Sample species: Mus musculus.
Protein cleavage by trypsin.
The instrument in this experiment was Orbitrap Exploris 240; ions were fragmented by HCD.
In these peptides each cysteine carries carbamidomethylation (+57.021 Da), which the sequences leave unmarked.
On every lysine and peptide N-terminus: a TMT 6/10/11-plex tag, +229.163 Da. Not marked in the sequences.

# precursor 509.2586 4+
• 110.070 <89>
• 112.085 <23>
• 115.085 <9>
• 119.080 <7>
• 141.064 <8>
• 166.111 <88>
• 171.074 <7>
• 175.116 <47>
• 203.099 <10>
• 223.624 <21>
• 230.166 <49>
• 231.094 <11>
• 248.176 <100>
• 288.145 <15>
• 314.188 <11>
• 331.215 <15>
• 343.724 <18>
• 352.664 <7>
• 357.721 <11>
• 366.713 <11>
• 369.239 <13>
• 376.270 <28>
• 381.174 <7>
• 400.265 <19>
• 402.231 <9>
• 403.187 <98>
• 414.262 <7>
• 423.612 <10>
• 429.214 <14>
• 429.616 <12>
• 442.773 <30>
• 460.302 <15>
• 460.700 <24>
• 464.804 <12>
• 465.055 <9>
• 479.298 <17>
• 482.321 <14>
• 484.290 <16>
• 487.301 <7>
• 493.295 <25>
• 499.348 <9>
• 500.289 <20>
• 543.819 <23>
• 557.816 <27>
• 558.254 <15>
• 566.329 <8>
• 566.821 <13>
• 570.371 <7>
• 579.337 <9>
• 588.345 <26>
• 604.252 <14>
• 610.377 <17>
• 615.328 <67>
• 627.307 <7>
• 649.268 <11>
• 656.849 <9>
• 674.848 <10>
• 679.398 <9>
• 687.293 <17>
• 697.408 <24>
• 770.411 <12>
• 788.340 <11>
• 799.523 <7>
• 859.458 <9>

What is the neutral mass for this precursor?
Mass (neutral) 2033.005 Da, computed as (m/z − 1.00728) × 4.

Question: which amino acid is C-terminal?
R = arginine.

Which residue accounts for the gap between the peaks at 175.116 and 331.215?
The residue matching the gap of 156.099 is arginine (R), residue mass 156.101.

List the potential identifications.
RLQSIGTEN(+0.98)TEEN(+0.98)RR
Conf.: confident, 99%

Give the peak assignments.
imm(R-NH3) (112.085) | y2^2 (166.111) | y1 (175.116) | int(TE-CO) (203.099) | y3^2 (223.624) | tag ion (230.166) | int(TE) (231.094) | y4^2 (288.145) | y2-NH3 (314.188) | y2 (331.215) | y5^2 (352.664) | b4^2 (357.721) | y6^2 (403.187) | b5^2 (414.262) | y3-NH3 (429.214) | b6^2 (442.773) | y7^2 (460.700) | b2-NH3 (482.321) | b7-H2O^2 (484.290) | b7^2 (493.295) | b2 (499.348) | b8^2 (557.816) | y4-NH3 (558.254) | y10^2 (604.252) | b3-NH3 (610.377) | b9^2 (615.328) | b10-H2O^2 (656.849) | y5-NH3 (687.293) | b4-NH3 (697.408) | y6-NH3 (788.340)

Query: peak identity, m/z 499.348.
Peak at m/z 499.348, assigned b2: the first 2 residues (RL), charge 1+.

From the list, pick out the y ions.
y1, y2, y3, y4, y5, y6, y7 and y10.

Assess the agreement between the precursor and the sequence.
Expected m/z 509.2658; deviation -14.1 ppm.